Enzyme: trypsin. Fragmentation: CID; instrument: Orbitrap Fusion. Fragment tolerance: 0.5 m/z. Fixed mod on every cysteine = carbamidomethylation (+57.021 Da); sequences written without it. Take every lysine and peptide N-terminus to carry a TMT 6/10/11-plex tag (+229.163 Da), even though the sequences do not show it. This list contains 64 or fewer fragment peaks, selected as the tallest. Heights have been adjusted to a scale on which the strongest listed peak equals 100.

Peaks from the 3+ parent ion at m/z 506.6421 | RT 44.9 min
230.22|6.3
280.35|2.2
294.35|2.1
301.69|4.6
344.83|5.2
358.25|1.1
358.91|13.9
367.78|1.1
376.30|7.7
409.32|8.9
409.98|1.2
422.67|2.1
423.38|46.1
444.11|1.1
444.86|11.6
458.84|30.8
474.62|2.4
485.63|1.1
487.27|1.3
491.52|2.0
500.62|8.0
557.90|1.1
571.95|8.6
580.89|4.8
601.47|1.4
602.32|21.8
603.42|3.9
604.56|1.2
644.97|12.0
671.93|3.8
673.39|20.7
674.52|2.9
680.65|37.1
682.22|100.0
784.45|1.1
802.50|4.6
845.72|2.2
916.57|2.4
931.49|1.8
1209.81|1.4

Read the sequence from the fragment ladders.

Precursor: m/z 506.6421; charge: 3+; neutral mass: 1516.904 Da.

Starting from water plus a proton (19.018), the y series reads from the C-terminus:
y1 376.30: +357.28 = K(+229.16)
y3 602.32: +226.02 = possibly E + P, or L/I + L/I
y4 673.39: +71.07 = A
y5 802.50: +129.11 = E
y6 931.49: +128.99 = E
From the last y ion up to MH+: 586.42 = K(+229.16) with the terminal +229.16

Starting from a proton (1.007), the b series reads from the N-terminus:
b? 845.72: +844.71 = an unresolved gap
b? 916.57: +70.85 = A
From the final b ion to the whole peptide (MH+ minus water): 583.33 = an unresolved gap

Sequence with mass gaps: KEEA[226.02 Da]K.

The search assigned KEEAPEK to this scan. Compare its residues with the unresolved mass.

226.02 Da is PE, whose residues add up to 226.095.
Calculated mass 1516.907 Da; observed 1516.904 Da.

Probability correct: 98%
Explained peaks: 376.30 is y(1); 602.32 is y(3); 301.69 is y(3)++; 673.39 is y(4); 802.50 is y(5); 931.49 is y(6); 294.35 is b(1)++; 358.91 is b(2)++; 845.72 is b(3); 423.38 is b(3)++; 916.57 is b(4); 458.84 is b(4)++; 571.95 is b(6)++; 500.62 is prec-H2O+++; 603.42 is y(3) M+1; 674.52 is y(4) M+1